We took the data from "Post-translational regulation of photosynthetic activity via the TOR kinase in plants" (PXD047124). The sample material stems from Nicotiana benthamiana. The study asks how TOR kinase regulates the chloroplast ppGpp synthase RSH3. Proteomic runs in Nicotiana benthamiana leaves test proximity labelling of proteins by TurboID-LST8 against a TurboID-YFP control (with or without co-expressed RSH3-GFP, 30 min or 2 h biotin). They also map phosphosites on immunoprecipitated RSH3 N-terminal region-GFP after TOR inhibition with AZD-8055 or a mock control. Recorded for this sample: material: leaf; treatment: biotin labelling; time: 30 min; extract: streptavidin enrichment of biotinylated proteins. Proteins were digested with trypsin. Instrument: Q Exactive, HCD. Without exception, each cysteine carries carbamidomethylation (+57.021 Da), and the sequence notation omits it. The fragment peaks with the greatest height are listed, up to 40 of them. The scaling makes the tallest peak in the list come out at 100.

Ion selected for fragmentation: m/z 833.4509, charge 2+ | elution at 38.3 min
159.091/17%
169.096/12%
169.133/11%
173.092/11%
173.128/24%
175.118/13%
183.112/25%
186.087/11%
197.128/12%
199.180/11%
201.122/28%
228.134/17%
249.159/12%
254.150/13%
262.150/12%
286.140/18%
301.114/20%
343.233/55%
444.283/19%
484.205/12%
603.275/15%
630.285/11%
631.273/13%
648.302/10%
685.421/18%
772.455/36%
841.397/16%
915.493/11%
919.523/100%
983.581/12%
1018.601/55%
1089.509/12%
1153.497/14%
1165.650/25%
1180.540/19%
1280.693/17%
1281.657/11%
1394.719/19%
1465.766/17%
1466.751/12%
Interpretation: VTANDFVFSGLATPVK 0.90
Elemental formula: C77H120N18O23 | Calculated mass: 1664.8774 Da | Share of listed intensity explained: 71% | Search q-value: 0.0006 | Observed mass: 1664.887 Da | Cleavage: one end was not made by the enzyme
Assignments: [(169.13, "int(PV-CO)"), (173.09, "int(TA)"), (173.13, "a2+"), (183.11, "b2-H2O+"), (186.09, "int(AN)"), (197.13, "int(PV)"), (201.12, "b2+"), (254.15, "b3-H2O+"), (301.11, "int(AND)"), (343.23, "y3+"), (444.28, "y4+"), (484.21, "b5-NH3+"), (630.29, "b6-H2O+"), (631.27, "b6-NH3+"), (648.30, "b6+"), (685.42, "y7+"), (772.46, "y8+"), (919.52, "y9+"), (1018.60, "y10+"), (1165.65, "y11+"), (1280.69, "y12+"), (1394.72, "y13+"), (1465.77, "y14+")]